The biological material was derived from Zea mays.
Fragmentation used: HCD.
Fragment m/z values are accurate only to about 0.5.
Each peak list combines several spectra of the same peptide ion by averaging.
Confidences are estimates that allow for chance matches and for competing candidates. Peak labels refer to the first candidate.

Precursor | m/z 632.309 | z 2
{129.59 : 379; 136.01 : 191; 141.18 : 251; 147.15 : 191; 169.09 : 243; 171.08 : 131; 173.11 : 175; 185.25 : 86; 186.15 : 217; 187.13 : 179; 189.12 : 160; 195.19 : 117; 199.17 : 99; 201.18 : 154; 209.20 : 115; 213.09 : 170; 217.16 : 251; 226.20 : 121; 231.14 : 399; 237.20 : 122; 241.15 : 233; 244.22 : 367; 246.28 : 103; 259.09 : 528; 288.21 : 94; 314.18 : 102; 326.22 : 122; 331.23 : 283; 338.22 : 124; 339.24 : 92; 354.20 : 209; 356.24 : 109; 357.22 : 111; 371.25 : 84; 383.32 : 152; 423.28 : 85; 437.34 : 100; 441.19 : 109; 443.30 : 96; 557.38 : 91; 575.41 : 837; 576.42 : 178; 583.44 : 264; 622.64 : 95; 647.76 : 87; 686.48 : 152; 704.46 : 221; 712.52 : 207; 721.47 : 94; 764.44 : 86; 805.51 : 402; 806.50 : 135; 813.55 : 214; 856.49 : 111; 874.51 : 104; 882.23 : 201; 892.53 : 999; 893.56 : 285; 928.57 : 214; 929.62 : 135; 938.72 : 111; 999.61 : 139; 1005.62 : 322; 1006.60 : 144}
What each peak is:
  147.15 y1 +K
  244.22 y2 +P
  331.23 y3 +S
  575.41 y5 +PF
  288.21 y5 2+
  704.46 y6 +E
  805.51 y7 +T
  892.53 y8 +S
  1005.62 y9 +I
  259.09 b2 +EE
  226.20 y2-H2O
  557.38 y5-H2O
  874.51 y8-H2O
  241.15 b2-H2O
  354.20 b3-H2O
  441.19 b4-H2O
  231.14 a2
  576.42 y5 isotope
  806.50 y7 isotope
  893.56 y8 isotope
  1006.60 y9 isotope
Peptide: EEISTEPFSPK
Assignment confidence: 99%
Other contenders: none
Mods: none
Chemical formula: C56H86N12O21
Calculated monoisotopic mass: 1262.6030 Da
Cleavages seen: 8 of 10
Order not shown by the fragments: P7-F8